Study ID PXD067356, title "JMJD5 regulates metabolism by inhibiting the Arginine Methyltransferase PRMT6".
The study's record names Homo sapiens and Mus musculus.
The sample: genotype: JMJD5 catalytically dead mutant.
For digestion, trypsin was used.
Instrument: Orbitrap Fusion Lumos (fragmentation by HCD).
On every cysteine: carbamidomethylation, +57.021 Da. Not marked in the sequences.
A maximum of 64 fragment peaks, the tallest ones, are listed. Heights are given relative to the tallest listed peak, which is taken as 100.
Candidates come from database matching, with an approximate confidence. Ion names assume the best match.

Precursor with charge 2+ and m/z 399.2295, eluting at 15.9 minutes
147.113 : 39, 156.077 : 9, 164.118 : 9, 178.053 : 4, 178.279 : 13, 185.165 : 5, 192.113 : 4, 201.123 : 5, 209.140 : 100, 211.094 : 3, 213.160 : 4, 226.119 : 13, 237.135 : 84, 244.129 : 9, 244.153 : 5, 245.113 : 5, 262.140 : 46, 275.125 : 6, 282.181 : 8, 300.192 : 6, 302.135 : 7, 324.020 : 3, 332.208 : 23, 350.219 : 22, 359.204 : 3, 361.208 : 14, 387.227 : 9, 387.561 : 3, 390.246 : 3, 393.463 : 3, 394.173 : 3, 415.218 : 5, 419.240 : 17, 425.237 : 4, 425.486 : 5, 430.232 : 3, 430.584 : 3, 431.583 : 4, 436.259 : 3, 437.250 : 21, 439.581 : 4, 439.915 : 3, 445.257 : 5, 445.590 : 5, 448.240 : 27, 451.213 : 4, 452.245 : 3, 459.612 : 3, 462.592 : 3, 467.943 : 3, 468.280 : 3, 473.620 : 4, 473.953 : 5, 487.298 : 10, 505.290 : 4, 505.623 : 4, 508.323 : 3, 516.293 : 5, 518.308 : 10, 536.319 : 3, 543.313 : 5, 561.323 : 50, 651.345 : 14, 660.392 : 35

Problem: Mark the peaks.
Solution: y1 147.113 | int. VI-CO 185.165 | int. IS 201.123 | a2 209.140 | int. VI 213.160 | b2 237.135 | y2-H2O 244.129 | y2-NH3 245.113 | y2 262.140 | int. VIS-H2O 282.181 | int. VIS 300.192 | int. SVD 302.135 | b3-H2O 332.208 | b3 350.219 | y3 361.208 | int. ISVD 415.218 | b4-H2O 419.240 | y4-H2O 430.232 | b4 437.250 | y4 448.240 | a5 508.323 | b5-H2O 518.308 | b5 536.319 | y5-H2O 543.313 | y5 561.323 | b6 651.345 | y6 660.392

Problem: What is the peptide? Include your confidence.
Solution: HVISVDK
Assignment confidence: almost certain, 99%

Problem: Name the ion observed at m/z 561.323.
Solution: The ion y5 gives the peak at m/z 561.323; it corresponds to the last 5 residues (ISVDK), charge 1+.

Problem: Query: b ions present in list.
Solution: b2, b3, b4, b5 and b6.

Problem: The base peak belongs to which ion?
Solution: The ion at m/z 209.140 is a2, corresponding to the first 2 residues (HV), charge 1+, minus CO.